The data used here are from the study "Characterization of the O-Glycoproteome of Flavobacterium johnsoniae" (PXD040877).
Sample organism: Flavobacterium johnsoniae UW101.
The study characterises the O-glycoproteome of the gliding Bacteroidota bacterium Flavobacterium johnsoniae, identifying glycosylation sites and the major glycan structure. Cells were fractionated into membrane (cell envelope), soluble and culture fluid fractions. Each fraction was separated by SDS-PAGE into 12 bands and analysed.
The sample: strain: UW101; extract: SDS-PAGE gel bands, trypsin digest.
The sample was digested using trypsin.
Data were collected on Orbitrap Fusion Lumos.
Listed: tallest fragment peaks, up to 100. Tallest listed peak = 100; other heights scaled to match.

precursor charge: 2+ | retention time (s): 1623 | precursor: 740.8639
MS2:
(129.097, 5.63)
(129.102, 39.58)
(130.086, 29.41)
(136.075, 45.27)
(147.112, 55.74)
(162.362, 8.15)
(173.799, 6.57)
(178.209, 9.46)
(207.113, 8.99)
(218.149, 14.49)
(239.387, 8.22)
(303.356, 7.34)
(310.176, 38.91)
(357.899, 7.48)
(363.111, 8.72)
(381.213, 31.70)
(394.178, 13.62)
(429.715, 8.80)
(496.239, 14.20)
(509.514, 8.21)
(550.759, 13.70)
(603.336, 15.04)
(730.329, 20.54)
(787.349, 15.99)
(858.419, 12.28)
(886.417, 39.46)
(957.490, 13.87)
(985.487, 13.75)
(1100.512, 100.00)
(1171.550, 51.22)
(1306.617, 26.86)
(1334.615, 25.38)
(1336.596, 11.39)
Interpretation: C(+57.02)DRVAQGVVDAYK
Confidence: 0.99
Formula: C62H101N19O21S
Precursor mass error: -0.5 ppm
Backbone bonds with an ion: 8 of 12
Protein: Succinate--CoA ligase [ADP-forming] subunit beta (sucC, A5FHX8)
Position in protein: 334-346
Measured neutral mass: 1479.713 Da
Fragment annotation: {"y1-H2O": 129.102, "y1-NH3": 130.086, "immonium Y": 136.075, "y1": 147.112, "y2": 310.176, "y3": 381.213, "b7^2": 394.178, "y4": 496.239, "b10^2": 550.759, "y11^2": 603.336, "b6": 730.329, "b7": 787.349, "a8": 858.419, "b8": 886.417, "a9": 957.490, "b9": 985.487, "b10": 1100.512, "b11": 1171.550, "a12": 1306.617, "b12": 1334.615}